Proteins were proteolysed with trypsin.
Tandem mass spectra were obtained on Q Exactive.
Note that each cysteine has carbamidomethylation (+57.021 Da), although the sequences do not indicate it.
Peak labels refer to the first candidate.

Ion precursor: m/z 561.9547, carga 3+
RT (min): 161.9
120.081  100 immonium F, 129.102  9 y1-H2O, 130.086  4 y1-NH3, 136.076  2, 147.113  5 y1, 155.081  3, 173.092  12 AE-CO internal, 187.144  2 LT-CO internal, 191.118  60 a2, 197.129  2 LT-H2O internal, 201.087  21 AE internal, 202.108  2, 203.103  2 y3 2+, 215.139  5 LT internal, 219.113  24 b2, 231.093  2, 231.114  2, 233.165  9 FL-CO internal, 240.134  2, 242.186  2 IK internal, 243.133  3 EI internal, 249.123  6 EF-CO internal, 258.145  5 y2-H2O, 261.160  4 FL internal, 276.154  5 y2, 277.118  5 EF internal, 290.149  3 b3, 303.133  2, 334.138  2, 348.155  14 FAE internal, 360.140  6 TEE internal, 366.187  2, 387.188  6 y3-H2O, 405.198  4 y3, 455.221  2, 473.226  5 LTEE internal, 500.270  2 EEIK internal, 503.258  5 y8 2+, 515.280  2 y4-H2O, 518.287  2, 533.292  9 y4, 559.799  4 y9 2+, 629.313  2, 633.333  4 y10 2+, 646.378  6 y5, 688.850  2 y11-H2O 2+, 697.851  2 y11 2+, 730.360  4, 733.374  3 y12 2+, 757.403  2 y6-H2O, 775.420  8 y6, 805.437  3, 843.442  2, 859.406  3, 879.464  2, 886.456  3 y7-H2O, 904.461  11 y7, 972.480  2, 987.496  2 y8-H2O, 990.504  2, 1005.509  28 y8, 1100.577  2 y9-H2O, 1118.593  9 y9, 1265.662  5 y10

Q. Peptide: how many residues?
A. The peptide has 14 residues.

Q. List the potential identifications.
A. AFAEFLTEEIKEEK, 0.99

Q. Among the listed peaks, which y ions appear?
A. y1, y2, y3, y4, y5, y6, y7, y8, y9, y10, y11 and y12.

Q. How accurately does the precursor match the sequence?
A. With a calculated m/z of 561.9540, the error comes to +1.2 ppm.